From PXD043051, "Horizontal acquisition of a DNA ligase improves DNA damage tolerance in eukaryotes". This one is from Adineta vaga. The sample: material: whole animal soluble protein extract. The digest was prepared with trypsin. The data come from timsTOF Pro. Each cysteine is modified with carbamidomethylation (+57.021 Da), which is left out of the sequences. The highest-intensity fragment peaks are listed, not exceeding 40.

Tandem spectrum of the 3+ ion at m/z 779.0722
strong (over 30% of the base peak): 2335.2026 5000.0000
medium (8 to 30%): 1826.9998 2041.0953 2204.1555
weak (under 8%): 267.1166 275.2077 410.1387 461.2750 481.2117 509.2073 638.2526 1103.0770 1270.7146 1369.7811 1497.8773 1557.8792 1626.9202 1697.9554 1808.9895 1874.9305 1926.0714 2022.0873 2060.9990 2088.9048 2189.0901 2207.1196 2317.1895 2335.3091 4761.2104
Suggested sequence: MYDVEAEKVNTLIRPDGEKK
Match probability: 0.99
Mods: none | Mass error: +2.5 ppm | Matched intensity: 65% | Observed mass: 2334.195 Da | Residues the ladder does not order: N10-D16, G17-E18
Explained peaks: prec 2335.2026 | y_18 2041.0953 | y_19 2204.1555 | y_16 1826.9998 | y_17 1926.0714 | y_15 1697.9554 | b_18 2060.9990 | b_3 410.1387 | b_19 2189.0901 | y_14 1626.9202 | a_2 267.1166 | y_13 1497.8773 | b_16 1874.9305 | y_12 1369.7811 | b_4 509.2073 | y_11 1270.7146 | a_4 481.2117 | y_16-H2O 1808.9895 | b_5 638.2526 | y_4 461.2750 | y_2 275.2077